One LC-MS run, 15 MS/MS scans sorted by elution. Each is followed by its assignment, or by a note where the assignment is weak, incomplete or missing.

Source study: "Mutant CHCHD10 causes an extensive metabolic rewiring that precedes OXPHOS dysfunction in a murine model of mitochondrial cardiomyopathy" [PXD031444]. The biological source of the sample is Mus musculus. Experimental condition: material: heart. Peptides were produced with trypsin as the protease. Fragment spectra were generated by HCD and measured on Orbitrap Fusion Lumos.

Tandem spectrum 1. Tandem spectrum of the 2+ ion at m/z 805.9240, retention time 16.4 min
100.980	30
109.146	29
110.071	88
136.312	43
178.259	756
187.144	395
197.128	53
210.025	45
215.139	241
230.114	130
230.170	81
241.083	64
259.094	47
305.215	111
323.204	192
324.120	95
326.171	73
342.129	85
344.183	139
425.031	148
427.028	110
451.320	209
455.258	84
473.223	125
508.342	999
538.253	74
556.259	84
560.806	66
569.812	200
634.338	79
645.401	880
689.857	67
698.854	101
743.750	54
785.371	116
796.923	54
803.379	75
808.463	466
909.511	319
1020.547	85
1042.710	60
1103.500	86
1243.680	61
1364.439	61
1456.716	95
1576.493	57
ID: TLEETQTYHGK[TMTpro], probability 0.99
Modified residues: a TMTpro tag on K11
Theoretical neutral mass: 1609.8272 Da
Bond coverage: 8 of 10
Precursor neutral mass: 1609.833 Da
Residues the ladder does not order: T1-L2, T5-Q6
Ion assignments: y2+ at 508.342; y3+ at 645.401; y4+ at 808.463; a2+ at 187.144; y5+ at 909.511; b2+ at 215.139; y1+ at 451.320; y7++ at 569.812; b3+ at 344.183; int. TQ at 230.114; b4+ at 473.223; b7-H2O+ at 785.371; intact tag at 305.215; y9++ at 698.854; Imm-H at 110.071; b9+ at 1103.500; y6-NH3+ at 1020.547; b5-H2O+ at 556.259; y5++ at 455.258; y8++ at 634.338; b7+ at 803.379; b3-H2O+ at 326.171; y7-H2O++ at 560.806; int. EE-H2O at 241.083; p-H2O++ at 796.923; b2-H2O+ at 197.128; int. EE at 259.094

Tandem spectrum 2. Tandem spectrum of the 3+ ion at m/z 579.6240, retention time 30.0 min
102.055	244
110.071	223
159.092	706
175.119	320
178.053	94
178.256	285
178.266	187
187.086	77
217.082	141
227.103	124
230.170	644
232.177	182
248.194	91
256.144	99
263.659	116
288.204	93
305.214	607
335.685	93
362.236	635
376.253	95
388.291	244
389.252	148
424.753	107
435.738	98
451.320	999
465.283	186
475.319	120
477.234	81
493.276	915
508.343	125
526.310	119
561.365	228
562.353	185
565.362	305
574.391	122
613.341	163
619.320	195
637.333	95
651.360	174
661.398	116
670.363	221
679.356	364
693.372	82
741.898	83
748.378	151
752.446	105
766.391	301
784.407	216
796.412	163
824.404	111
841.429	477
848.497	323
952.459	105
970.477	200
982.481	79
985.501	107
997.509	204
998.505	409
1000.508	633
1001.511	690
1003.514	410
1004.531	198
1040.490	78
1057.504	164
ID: [TMTpro]-GMWSEGNGSHTIR isolated at M+1, probability 0.99
Modified residues: a TMTpro tag on the N-terminus
Theoretical neutral mass: 1734.8432 Da
Bond coverage: 12 of 12
Precursor neutral mass: 1735.850 Da (M+1 peak)
Residues the ladder does not order: none
Ion assignments: b2+ at 493.276; Imm-W at 159.092; b1+ at 362.236; intact tag at 305.214; y8+ at 841.429; b3+ at 679.356; y1+ at 175.119; b4+ at 766.391; Imm-E at 102.055; Imm-H at 110.071; y6+ at 670.363; y7+ at 784.407; y9+ at 970.477; a2+ at 465.283; a3+ at 651.360; y10+ at 1057.504; y5+ at 613.341; b4-H2O+ at 748.378; y3+ at 389.252; int. SE at 217.082; y4+ at 526.310; y4++ at 263.659; y8-NH3+ at 824.404; b6+ at 952.459; y6++ at 335.685; y2+ at 288.204

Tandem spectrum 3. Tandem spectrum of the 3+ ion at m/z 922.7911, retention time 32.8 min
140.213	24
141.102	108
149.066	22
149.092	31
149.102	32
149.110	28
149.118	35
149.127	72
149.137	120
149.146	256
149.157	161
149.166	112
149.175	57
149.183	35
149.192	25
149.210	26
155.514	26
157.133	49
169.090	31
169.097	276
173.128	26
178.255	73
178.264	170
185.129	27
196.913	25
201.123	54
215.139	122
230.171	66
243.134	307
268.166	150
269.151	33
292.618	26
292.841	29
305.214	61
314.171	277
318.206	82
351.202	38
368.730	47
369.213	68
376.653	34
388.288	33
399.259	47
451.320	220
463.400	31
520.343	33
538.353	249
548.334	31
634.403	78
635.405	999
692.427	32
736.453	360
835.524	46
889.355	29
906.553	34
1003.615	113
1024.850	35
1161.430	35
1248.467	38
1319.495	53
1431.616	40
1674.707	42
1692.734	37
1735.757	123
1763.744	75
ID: LEAIEDDSGRETDSSSAPAVTPSK[TMTpro], probability 0.90
Modified residues: a TMTpro tag on K24
Theoretical neutral mass: 2765.3528 Da
Bond coverage: 11 of 23
Precursor neutral mass: 2765.351 Da
Residues the ladder does not order: L1-E2, I4-D13
Ion assignments: y3+ at 635.405; y4+ at 736.453; b2+ at 243.134; b3+ at 314.171; int. AP at 169.097; y2+ at 538.353; y1+ at 451.320; int. PAV at 268.166; a17+ at 1735.757; a2+ at 215.139; y7+ at 1003.615; int. AP-CO at 141.102; y3++ at 318.206; b17+ at 1763.744; int. PAVT at 369.213; intact tag at 305.214; int. VT at 201.123; int. AI-CO at 157.133; y4++ at 368.730; y5+ at 835.524; b16-H2O+ at 1674.707; b13+ at 1431.616; b16+ at 1692.734; y6+ at 906.553; y2-H2O+ at 520.343; int. AI at 185.129; int. VT-CO at 173.128

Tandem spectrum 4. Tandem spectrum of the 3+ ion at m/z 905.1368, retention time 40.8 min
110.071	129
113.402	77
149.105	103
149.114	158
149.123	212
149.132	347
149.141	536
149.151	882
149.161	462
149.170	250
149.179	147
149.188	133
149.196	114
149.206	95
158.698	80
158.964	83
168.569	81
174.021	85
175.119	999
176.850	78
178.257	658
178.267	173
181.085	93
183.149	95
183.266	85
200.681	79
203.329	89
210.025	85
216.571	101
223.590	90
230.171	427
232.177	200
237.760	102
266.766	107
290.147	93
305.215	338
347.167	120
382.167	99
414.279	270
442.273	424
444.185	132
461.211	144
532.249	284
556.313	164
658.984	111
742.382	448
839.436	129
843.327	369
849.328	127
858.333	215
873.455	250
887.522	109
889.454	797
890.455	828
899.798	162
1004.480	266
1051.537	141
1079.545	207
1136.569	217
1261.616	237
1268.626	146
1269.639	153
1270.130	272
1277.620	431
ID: [TMTpro]-HNGPENWHK[TMTpro]DFPIANGDR isolated at M+1, probability 0.95
Modified residues: a TMTpro tag on the N-terminus and a TMTpro tag on K9
Theoretical neutral mass: 2711.3814 Da
Bond coverage: 11 of 17
Precursor neutral mass: 2712.389 Da (M+1 peak)
Residues the ladder does not order: G3-E5, N6-K9, P12-I13
Ion assignments: y1+ at 175.119; y8+ iso1 at 890.455; y8+ at 889.454; y7+ at 742.382; b1+ at 442.273; intact tag at 305.215; y5+ at 532.249; b17++ iso1 at 1270.130; a1+ at 414.279; y9+ at 1004.480; b2+ at 556.313; b17++ at 1269.639; y4+ at 461.211; y4-NH3+ at 444.185; b5+ at 839.436; Imm-H at 110.071; y3+ at 347.167; y2+ at 290.147

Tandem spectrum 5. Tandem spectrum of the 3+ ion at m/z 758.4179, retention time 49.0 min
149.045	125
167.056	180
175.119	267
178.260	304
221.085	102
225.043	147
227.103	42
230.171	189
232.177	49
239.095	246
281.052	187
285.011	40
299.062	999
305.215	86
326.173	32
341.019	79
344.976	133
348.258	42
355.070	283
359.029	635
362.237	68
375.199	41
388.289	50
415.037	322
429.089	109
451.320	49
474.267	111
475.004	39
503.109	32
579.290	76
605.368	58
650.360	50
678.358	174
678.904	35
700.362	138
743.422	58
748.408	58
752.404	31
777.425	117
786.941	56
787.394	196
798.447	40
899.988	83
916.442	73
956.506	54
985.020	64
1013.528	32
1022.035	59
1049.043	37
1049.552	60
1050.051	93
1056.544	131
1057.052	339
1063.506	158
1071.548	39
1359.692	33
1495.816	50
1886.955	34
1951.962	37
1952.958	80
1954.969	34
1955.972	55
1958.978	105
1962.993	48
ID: [TMTpro]-GC[Carbamidomethyl]GVVK[TMTpro]FESPEVAER isolated at M+1, probability 0.99
Modified residues: a TMTpro tag on the N-terminus, carbamidomethylation on C2 and a TMTpro tag on K6
Theoretical neutral mass: 2271.2178 Da
Bond coverage: 11 of 14
Precursor neutral mass: 2272.232 Da (M+1 peak)
Residues the ladder does not order: C2-G3, P10-E11, A13-E14
Ion assignments: y1+ at 175.119; y7+ at 787.394; b4+ at 678.358; y9+ at 1063.506; y6+ at 700.362; b5+ at 777.425; y4+ at 474.267; b14++ iso1 at 1050.051; intact tag at 305.215; b11++ at 899.988; b3+ at 579.290; y8+ at 916.442; b1+ at 362.237; b14++ at 1049.552; y10++ at 748.408; b6++ at 605.368; b8++ at 743.422; b9++ at 786.941; y10+ at 1495.816; a4+ at 650.360; y3+ at 375.199; b7++ at 678.904; int. PEV at 326.173; p-NH3+++ at 752.404

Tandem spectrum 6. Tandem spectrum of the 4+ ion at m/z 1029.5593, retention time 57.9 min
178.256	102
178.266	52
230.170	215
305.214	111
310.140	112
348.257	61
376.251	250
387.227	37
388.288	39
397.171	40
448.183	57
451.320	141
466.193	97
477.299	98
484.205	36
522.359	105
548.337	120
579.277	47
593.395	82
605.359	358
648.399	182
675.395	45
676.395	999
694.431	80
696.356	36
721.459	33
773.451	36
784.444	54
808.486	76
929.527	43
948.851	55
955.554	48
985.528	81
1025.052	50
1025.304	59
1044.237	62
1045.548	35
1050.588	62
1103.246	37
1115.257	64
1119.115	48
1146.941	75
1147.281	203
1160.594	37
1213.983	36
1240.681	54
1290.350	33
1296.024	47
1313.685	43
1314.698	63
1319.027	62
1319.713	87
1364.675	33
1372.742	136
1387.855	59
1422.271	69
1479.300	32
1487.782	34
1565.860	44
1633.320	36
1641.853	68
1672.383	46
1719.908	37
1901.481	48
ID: [TMTpro]-ATAGAPPDSSLVTYELHSRPEQDK[TMTpro]FSQAAK[TMTpro] isolated at M+1, probability 0.85; else [TMTpro]-ATAGAPPDSSLVTYELHSRPEQ[Deamidated]DK[TMTpro]FSQAAK[TMTpro], probability 0.10
Either deamidation, or the instrument picked a heavier isotope.
Modified residues: a TMTpro tag on the N-terminus, a TMTpro tag on K24 and a TMTpro tag on K30
Theoretical neutral mass: 4113.1953 Da
Bond coverage: 16 of 29
Precursor neutral mass: 4114.208 Da (M+1 peak)
Residues the ladder does not order: P7-D8, S9-L16, S18-D23
Ion assignments (best match): b5+ at 676.395; b4+ at 605.359; b1+ at 376.251; y25+++ iso1 at 1147.281; a5+ at 648.399; y1+ at 451.320; b3+ at 548.337; int. PPD at 310.140; intact tag at 305.214; y2+ at 522.359; b2+ at 477.299; y3+ at 593.395; b8+ at 985.528; y7++ at 694.431; y5+ at 808.486; y25+++ at 1146.941; y13++ at 1050.588; a1+ at 348.257; y7+ at 1387.855; p-NH3++++ iso1 at 1025.304; p-NH3++++ at 1025.052; y14++ at 1119.115; y6+ at 955.554; int. PPDS at 397.171; int. SSLV at 387.227; y25++ at 1719.908; b6+ at 773.451; int. PPDSS at 484.205; y4+ at 721.459

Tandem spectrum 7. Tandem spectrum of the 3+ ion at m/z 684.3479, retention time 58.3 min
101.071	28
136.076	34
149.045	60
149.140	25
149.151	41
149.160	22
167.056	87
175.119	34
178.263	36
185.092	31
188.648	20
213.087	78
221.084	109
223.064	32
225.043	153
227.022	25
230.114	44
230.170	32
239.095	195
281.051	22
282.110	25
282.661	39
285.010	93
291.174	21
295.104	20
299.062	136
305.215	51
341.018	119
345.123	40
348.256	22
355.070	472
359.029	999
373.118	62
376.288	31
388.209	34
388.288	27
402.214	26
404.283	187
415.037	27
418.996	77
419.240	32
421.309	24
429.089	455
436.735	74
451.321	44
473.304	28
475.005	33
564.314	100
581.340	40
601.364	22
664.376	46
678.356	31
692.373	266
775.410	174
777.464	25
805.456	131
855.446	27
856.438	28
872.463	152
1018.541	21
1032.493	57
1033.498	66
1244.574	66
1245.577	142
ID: [TMTpro]-VC[Carbamidomethyl]QLPDC[Carbamidomethyl]PPGTTPFR isolated at M+2, probability 0.99
Modified residues: a TMTpro tag on the N-terminus, carbamidomethylation on C2 and carbamidomethylation on C7
Theoretical neutral mass: 2048.0144 Da
Bond coverage: 10 of 14
Precursor neutral mass: 2050.022 Da (M+2 peak)
Residues the ladder does not order: P5-D6, G10-T12, P13-F14
Ion assignments: b3+ at 692.373; b1+ at 404.283; y7+ at 775.410; y8+ at 872.463; y11+ iso1 at 1245.577; b4+ at 805.456; b2+ at 564.314; y8++ at 436.735; y11+ at 1244.574; y9+ iso1 at 1033.498; int. PDC[Carbamidomethyl] at 373.118; y9+ at 1032.493; intact tag at 305.215; a3+ at 664.376; y1+ at 175.119; y7++ at 388.209; y3+ at 419.240; y6+ at 678.356; a1+ at 376.288; Imm-Q at 101.071; y3-NH3+ at 402.214; a4+ at 777.464

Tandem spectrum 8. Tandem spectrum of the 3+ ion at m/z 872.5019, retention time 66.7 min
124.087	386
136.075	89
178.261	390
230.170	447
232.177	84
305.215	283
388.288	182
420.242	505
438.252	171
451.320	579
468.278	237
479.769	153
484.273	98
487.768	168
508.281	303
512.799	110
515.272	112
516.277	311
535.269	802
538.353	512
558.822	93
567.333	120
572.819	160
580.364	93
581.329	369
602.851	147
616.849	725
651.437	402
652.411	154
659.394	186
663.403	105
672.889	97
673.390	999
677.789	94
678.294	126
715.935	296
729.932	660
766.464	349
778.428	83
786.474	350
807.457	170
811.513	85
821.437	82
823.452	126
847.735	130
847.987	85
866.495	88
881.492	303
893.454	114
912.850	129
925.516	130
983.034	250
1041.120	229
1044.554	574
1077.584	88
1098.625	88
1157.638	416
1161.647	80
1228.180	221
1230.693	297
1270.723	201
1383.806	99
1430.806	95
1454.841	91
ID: [TMTpro]-DN[Deamidated]GK[TMTpro]HALIIYDDLSK[TMTpro], probability 0.99
Modified residues: a TMTpro tag on the N-terminus, deamidation on N2, a TMTpro tag on K4 and a TMTpro tag on K15
Theoretical neutral mass: 2614.4788 Da
Bond coverage: 13 of 14
Precursor neutral mass: 2614.484 Da
Residues the ladder does not order: G3-K4
Ion assignments: b7++ at 673.390; b2+ at 535.269; b6++ at 616.849; b8++ at 729.932; y1+ at 451.320; y6+ at 1044.554; y2+ at 538.353; b1+ at 420.242; y7+ at 1157.638; y3+ at 651.437; b5++ at 581.329; b9++ at 786.474; y4+ at 766.464; y5+ at 881.492; intact tag at 305.215; b12++ at 983.034; y13++ at 1041.120; y8+ at 1270.723; b5-NH3++ at 572.819; b11++ at 925.516; b4++ at 512.799; y9+ at 1383.806; y10+ at 1454.841; Imm-Y at 136.075; y14++ at 1098.625; p-H2O+++ at 866.495; b5+ at 1161.647

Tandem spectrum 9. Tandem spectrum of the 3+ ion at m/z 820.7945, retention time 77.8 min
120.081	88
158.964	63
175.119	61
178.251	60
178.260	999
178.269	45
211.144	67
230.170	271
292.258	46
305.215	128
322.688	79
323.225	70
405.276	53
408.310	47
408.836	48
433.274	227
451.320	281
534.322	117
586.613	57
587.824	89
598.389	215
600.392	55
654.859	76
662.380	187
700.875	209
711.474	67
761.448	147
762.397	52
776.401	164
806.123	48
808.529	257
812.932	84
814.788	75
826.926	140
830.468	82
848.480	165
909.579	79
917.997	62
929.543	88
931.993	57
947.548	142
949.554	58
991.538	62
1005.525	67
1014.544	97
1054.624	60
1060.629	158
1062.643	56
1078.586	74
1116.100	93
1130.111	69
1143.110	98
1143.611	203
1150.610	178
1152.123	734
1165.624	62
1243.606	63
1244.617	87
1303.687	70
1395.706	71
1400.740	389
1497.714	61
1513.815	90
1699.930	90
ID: [TMTpro]-QTQVSVLPEGGETPLFK[TMTpro] + a sodium ion in place of a proton (+21.982 Da) (site open), probability 0.90
Precursor neutral mass: 2459.362 Da
Ion assignments: y10+ at 1400.740; y1+ at 451.320; y4+ at 808.529; b1+ at 433.274; y2+ at 598.389; y10++ at 700.875; b3+ at 662.380; b5+ at 848.480; b7+ at 1060.629; b4+ at 761.448; b6+ at 947.548; intact tag at 305.215; b2+ at 534.322; y16++ at 1014.544; y11+ at 1513.815; y13+ at 1699.930; y8++ at 587.824; b6-H2O+ at 929.543; Imm-F at 120.081; b5-H2O+ at 830.468; y5+ at 909.579; p-H2O+++ at 814.788; y9+ at 1303.687; y3+ at 711.474; int. LP at 211.144; a1+ at 405.276

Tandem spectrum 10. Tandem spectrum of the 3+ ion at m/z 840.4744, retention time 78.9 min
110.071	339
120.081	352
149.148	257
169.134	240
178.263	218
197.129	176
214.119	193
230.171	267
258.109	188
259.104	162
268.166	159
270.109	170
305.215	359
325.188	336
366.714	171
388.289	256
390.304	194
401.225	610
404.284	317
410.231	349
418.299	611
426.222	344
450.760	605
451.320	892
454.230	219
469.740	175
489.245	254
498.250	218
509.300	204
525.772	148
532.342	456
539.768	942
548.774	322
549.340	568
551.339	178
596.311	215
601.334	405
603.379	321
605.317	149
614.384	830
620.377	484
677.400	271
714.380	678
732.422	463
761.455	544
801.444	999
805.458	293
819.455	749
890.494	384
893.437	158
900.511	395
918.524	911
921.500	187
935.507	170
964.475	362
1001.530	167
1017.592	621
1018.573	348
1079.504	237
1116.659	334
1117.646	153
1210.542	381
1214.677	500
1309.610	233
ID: [TMTpro]-VQAESVVVSTPVQEFYK[TMTpro] isolated at M+1, probability 0.99
Modified residues: a TMTpro tag on the N-terminus and a TMTpro tag on K17
Theoretical neutral mass: 2517.3976 Da
Bond coverage: 13 of 16
Precursor neutral mass: 2518.401 Da (M+1 peak)
Residues the ladder does not order: S9-T10, P11-Q13
Ion assignments: b5-H2O+ at 801.444; b6+ at 918.524; y1+ at 451.320; y2+ at 614.384; b5+ at 819.455; b7+ at 1017.592; y3+ at 761.455; y7+ at 1214.677; b4+ at 732.422; b2+ at 532.342; b6-H2O+ at 900.511; y4+ at 890.494; intact tag at 305.215; Imm-F at 120.081; int. PVQ at 325.188; b8+ at 1116.659; b3+ at 603.379; b1+ at 404.284; int. PV-CO at 169.134; int. PVQE at 454.230; int. QE at 258.109; int. PV at 197.129; y5-NH3+ at 1001.530

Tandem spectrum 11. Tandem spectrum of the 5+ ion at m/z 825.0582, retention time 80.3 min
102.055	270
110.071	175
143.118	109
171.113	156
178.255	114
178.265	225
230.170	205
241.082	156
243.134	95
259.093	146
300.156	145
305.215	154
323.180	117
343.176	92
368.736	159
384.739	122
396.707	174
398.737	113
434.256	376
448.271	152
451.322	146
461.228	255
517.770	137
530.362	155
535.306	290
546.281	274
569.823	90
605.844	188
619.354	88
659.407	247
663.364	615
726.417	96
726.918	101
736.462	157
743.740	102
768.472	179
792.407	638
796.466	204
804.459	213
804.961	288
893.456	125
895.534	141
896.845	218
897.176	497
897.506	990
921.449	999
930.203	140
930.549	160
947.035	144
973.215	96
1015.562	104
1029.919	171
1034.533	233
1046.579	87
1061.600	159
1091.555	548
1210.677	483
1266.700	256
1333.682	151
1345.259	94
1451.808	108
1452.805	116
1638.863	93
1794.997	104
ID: [TMTpro]-ETQEELGLEVPK[TMTpro]EHVWGVLQPVYDREK[TMTpro] isolated at M+1, probability 0.99
Modified residues: a TMTpro tag on the N-terminus, a TMTpro tag on K12 and a TMTpro tag on K27
Theoretical neutral mass: 4119.2462 Da
Bond coverage: 17 of 26
Precursor neutral mass: 4120.255 Da (M+1 peak)
Residues the ladder does not order: L8-E9, P11-E13, G17-V18, L19-Q20, P21-D24, R25-E26
Ion assignments: b5+ at 921.449; y12++ at 897.506; b4+ at 792.407; b3+ at 663.364; b7+ at 1091.555; y17+++ iso1 at 897.176; y7+ at 1210.677; b1+ at 434.256; b2+ at 535.306; y11++ iso1 at 804.961; Imm-E at 102.055; int. PK[TMTpro]E at 659.407; b6+ at 1034.533; y17+++ at 896.845; y11++ at 804.459; int. PK[TMTpro]EH at 796.466; y7++ at 605.844; Imm-H at 110.071; y3++ at 368.736; y3+ at 736.462; int. LG at 171.113; int. EE-H2O at 241.082; int. PK[TMTpro] at 530.362; intact tag at 305.215; b9+ at 1333.682; y1+ at 451.322; int. EE at 259.093; int. ELG at 300.156; y13++ at 947.035; int. PK[TMTpro]EHV at 895.534; a5+ at 893.456; y9+ iso1 at 1452.805; int. LG-CO at 143.118; y9+ at 1451.808; y14++ at 1015.562; y9++ iso1 at 726.918; y9++ at 726.417; int. EL at 243.134; int. VWG at 343.176

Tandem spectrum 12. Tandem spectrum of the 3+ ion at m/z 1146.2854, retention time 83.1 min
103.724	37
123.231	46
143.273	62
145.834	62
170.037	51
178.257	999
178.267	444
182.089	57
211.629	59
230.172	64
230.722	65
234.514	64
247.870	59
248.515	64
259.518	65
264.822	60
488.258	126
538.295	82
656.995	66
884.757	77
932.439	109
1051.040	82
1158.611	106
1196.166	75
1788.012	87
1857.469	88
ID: [TMTpro]-GK[TMTpro]PNWEHLNEDLHVLITVEDAQNR isolated at M+1, probability 0.60
Precursor neutral mass: 3435.834 Da (M+1 peak)
Ion assignments: y4+ at 488.258; y8+ at 932.439; y10+ at 1158.611; b15++ at 1196.166

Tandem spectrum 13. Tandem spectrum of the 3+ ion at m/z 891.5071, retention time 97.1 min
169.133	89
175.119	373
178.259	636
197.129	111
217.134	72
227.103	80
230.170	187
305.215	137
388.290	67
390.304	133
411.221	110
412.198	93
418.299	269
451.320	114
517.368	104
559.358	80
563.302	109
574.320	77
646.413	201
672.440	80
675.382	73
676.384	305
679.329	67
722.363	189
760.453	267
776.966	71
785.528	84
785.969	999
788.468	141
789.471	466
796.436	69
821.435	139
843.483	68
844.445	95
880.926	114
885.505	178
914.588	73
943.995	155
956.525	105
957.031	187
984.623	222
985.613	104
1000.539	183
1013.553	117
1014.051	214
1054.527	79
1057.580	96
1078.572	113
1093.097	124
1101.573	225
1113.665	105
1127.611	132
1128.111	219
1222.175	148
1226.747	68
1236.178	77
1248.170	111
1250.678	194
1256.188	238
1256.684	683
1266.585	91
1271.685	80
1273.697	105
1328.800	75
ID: [TMTpro]-IVENPEDSRTLEAQIIALTVR isolated at M+1, probability 0.99
Modified residues: a TMTpro tag on the N-terminus
Theoretical neutral mass: 2670.4877 Da
Bond coverage: 13 of 20
Precursor neutral mass: 2671.499 Da (M+1 peak)
Residues the ladder does not order: P5-E6, S8-T10, A13-Q14, A17-V20
Ion assignments: y14++ at 785.969; y1+ at 175.119; b1+ at 418.299; b4+ at 760.453; b7+ at 1101.573; y9+ at 984.623; y20++ iso1 at 1128.111; y18++ iso1 at 1014.051; b3+ at 646.413; y17++ iso1 at 957.031; b15++ at 1000.539; b14++ at 943.995; intact tag at 305.215; a1+ at 390.304; y20++ at 1127.611; y18++ at 1013.553; y10+ at 1113.665; y17++ at 956.525; b2+ at 517.368; b12++ at 844.445; y7+ at 785.528; y5+ at 559.358; y6+ at 672.440; int. PE at 227.103; y14-H2O++ at 776.966; y15++ at 843.483; y11+ at 1226.747

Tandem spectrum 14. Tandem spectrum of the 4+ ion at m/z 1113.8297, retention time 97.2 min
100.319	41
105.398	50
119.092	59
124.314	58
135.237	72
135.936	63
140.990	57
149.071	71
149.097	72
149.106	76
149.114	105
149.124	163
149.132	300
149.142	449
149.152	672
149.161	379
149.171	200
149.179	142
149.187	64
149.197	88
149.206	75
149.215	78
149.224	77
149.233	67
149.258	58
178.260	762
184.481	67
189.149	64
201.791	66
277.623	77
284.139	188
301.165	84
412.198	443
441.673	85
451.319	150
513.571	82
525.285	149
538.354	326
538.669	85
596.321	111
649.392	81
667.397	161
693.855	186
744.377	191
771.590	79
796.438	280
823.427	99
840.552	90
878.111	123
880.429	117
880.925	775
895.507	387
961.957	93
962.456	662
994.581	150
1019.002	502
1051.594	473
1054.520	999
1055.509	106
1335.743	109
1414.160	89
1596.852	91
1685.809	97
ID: [TMTpro]-C[Carbamidomethyl]K[TMTpro]MNEDTGTDYLAPWQLAQVADGGGIGVVEESK[TMTpro] isolated at M+1, probability 0.85
Modified residues: a TMTpro tag on the N-terminus, carbamidomethylation on C1, a TMTpro tag on K2 and a TMTpro tag on K33
Theoretical neutral mass: 4450.2606 Da
Bond coverage: 14 of 32
Precursor neutral mass: 4451.290 Da (M+1 peak)
Residues the ladder does not order: C1-D6, G8-D10, P14-D22, G23-I26
Ion assignments: b13++ at 1054.520; b10++ at 880.925; b11++ at 962.456; b12++ at 1019.002; y7+ at 1051.594; int. PWQ at 412.198; y5+ at 895.507; y2+ at 538.354; y4+ at 796.438; b7++ at 744.377; int. PW at 284.139; b6++ at 693.855; y3+ at 667.397; y6+ at 994.581; y1+ at 451.319; int. PWQL at 525.285; int. PWQLA at 596.321; y11+ at 1335.743; y3-H2O+ at 649.392

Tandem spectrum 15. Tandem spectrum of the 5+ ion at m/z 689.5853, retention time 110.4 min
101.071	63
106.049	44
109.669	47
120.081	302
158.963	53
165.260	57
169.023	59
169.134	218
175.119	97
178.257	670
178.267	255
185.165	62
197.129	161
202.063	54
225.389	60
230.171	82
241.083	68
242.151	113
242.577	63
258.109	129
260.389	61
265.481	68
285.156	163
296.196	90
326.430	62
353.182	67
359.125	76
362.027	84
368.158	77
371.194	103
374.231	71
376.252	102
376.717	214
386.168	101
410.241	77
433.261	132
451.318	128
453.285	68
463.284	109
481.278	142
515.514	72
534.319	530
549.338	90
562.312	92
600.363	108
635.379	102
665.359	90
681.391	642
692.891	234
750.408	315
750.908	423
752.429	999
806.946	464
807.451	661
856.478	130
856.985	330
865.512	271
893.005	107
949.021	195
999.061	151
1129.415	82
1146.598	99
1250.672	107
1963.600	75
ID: [TMTpro]-ASAFALQEQPVVNAVIDDATK[TMTpro]EVVYR isolated at M+2, probability 0.98
Modified residues: a TMTpro tag on the N-terminus and a TMTpro tag on K21
Theoretical neutral mass: 3440.8801 Da
Bond coverage: 16 of 25
Precursor neutral mass: 3442.890 Da (M+2 peak)
Residues the ladder does not order: Q7-Q9, P10-V12, N13-A14, A19-T20, E22-Y25
Ion assignments: b5+ at 752.429; y11++ iso1 at 807.451; b4+ at 681.391; b3+ at 534.319; y11++ at 806.946; y10++ iso1 at 750.908; y12++ iso1 at 856.985; y10++ at 750.408; Imm-F at 120.081; b6+ at 865.512; y9++ at 692.891; int. PV-CO at 169.134; y14++ at 949.021; int. VNA at 285.156; int. PV at 197.129; int. PVVNA at 481.278; y12++ at 856.478; int. QE at 258.109; int. LQ at 242.151; b2+ at 463.284; b9+ at 1250.672; int. LQE at 371.194; y8++ at 635.379; b1+ at 376.252; int. QEQ at 386.168; y1+ at 175.119; int. PVV at 296.196; y6++ at 549.338; y5+ at 665.359; int. QEQ-H2O at 368.158; int. PVVN at 410.241; int. LQE-H2O at 353.182; Imm-Q at 101.071